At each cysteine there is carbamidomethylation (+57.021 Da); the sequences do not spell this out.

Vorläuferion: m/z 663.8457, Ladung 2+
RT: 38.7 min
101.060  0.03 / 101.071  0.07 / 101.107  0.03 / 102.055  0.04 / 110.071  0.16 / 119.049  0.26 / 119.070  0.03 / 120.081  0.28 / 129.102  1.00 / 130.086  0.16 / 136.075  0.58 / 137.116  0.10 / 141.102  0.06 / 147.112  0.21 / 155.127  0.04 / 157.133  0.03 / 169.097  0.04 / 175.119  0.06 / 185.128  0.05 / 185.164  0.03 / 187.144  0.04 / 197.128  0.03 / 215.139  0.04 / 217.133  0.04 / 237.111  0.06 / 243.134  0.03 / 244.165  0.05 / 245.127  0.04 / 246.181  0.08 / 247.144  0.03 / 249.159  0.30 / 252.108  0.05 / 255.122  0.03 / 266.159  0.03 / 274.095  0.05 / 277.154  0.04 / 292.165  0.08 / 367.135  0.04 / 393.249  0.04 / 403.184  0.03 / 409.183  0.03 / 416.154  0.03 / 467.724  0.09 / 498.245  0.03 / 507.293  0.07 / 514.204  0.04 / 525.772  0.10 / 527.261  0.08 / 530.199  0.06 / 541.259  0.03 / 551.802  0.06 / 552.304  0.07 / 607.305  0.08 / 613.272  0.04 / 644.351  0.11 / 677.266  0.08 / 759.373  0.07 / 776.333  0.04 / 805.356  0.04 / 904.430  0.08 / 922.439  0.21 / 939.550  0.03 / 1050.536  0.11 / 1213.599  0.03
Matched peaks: 147.112 y1; 246.181 y2; 393.249 y3; 507.293 y4; 644.351 y5; 759.373 y6; 922.439 y7; 1050.536 y8; 525.772 y8++; 1213.599 y9; 607.305 y9++; 277.154 b2; 467.724 b7++; 541.259 b8++; 129.102 y1-H2O; 130.086 y1-NH3; 904.430 y7-H2O; 249.159 a2; 247.144 internal FV; 252.108 internal HN; 292.165 internal YK; 367.135 internal DHN; 416.154 internal YDH; 498.245 internal HNFV; 514.204 internal DHNF; 530.199 internal YDHN; 101.107 imm(K); 110.071 imm(H); 120.081 imm(F); 136.075 imm(Y)
Ranking: {"LYKYDHNFVK": "99%"}
Elemental formula: C64H91N15O16
Calculated monoisotopic mass: 1325.6768 Da
Intensity explained: 70%
Residues whose order the peaks leave open: none

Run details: The sample was obtained from Homo sapiens. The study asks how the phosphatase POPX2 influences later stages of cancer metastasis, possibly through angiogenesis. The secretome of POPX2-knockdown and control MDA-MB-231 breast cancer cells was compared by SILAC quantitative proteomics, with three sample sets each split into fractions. Sample conditions: strain: MDA-MB-231; material: conditioned medium (secretome); method: SILAC, Q Exactive. enzyme=trypsin. Fragmentation was carried out by HCD.